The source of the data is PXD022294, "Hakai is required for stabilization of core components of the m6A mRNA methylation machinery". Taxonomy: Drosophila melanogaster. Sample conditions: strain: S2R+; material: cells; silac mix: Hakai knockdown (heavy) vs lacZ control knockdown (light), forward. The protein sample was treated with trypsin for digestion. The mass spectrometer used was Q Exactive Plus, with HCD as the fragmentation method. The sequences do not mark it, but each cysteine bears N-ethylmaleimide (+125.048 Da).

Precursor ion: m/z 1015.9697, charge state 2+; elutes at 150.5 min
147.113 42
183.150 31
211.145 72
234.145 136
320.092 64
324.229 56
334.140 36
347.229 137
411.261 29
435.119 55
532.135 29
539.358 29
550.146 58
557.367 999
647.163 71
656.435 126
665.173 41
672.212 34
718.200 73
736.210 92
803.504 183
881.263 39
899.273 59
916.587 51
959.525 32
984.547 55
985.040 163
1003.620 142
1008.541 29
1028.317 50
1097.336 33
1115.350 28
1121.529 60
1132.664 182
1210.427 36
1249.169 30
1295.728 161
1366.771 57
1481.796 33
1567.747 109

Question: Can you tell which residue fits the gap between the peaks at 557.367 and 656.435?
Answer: Gap of 99.068 observed, consistent with residue mass 99.068 for valine (V).

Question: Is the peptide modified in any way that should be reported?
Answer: Yep: oxidation on M3.

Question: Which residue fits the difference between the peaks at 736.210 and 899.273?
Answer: The gap is 163.063, which matches tyrosine (Y), residue mass 163.063.

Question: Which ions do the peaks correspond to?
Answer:
147.113,y1
183.150,PI-28 internal
211.145,PI internal
234.145,y2
320.092,b3
324.229,PII internal
347.229,y3
411.261,PIIS internal
435.119,b4
532.135,b5-18
539.358,y5-18
550.146,b5
557.367,y5
647.163,b6-18
656.435,y6
665.173,b6
672.212,b7-64
718.200,b7-18
736.210,b7
803.504,y7
881.263,b8-18
899.273,b8
916.587,y8
1003.620,y9
1028.317,b9
1097.336,b10-18
1115.350,b10
1132.664,y10
1210.427,b11-18
1295.728,y11
1366.771,y12
1481.796,y13

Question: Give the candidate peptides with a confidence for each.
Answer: DGM(ox)DDDAYESIFVPIISK (confidence 99%)

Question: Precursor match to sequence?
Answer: Error +2.9 ppm vs. calculated m/z 1015.9668.